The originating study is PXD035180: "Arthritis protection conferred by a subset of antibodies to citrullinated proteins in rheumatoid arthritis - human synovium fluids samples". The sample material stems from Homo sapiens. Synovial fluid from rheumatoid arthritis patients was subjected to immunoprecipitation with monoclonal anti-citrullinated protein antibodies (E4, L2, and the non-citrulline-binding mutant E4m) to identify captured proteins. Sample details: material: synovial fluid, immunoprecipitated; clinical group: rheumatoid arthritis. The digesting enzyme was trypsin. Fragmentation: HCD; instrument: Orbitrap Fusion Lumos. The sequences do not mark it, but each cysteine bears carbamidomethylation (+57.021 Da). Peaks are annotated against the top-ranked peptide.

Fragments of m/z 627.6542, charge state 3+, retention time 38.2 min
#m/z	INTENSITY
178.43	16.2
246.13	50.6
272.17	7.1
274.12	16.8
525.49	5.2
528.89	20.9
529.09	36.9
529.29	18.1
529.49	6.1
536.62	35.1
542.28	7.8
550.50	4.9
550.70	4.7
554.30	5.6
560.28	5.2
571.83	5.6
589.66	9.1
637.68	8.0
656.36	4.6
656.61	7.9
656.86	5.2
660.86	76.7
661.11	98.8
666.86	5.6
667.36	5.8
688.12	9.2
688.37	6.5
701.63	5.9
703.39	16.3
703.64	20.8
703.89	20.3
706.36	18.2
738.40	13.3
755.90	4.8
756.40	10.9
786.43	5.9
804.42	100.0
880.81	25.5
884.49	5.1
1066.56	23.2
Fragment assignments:
a2: 246.13
b2: 274.12
y14 3+: 536.62
int. PVCGK: 542.28
y4: 560.28
y12 2+: 706.36
y13 2+: 755.90
y6: 756.40
y14 2+: 804.42
y9: 1066.56
Suggested sequence: CLPVCGKPVNPVEQRQ (confidence 0.90)
Chemical formula: C79H133N25O24S2; Precursor mass error: +0.6 ppm; Backbone bonds with an ion: 6 of 15; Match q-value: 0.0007; Taxon: Homo sapiens